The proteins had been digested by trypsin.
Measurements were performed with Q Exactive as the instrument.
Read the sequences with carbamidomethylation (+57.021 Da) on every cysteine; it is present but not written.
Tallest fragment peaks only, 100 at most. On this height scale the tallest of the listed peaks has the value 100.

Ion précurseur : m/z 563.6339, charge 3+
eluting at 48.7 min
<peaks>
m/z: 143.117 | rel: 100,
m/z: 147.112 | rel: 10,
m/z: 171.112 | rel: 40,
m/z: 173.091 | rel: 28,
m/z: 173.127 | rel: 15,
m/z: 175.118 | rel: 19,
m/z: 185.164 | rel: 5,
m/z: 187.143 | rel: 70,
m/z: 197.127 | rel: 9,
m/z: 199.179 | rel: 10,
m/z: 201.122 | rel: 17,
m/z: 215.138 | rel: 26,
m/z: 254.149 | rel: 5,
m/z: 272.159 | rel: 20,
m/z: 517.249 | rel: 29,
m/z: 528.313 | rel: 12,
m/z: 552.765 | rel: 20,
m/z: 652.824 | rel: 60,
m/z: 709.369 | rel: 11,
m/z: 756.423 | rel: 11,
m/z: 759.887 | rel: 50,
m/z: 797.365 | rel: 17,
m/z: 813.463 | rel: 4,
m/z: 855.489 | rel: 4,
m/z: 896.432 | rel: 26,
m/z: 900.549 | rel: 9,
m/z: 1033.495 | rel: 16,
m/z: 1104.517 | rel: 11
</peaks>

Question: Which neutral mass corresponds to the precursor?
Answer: The expression (m/z − 1.00728) × 3 evaluates to 1687.880 Da.

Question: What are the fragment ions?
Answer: 147.112: y1 +K; 797.365: y6; 896.432: y7 +V; 1033.495: y8 +H; 517.249: y8^2+; 1104.517: y9 +A; 552.765: y9^2+; 652.824: y11^2+ +SI; 709.369: y12^2+ +I; 759.887: y13^2+ +T; 171.112: b2 +GI; 272.159: b3 +T; 254.149: b3-H2O; 143.117: a2; 173.127: internal-IS-CO; 187.143: internal-IT-CO; 197.127: internal-IT-H2O; 201.122: internal-IS; 215.138: internal-IT

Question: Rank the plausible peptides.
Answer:
#1 GITISIAHVEYQTEK (99%)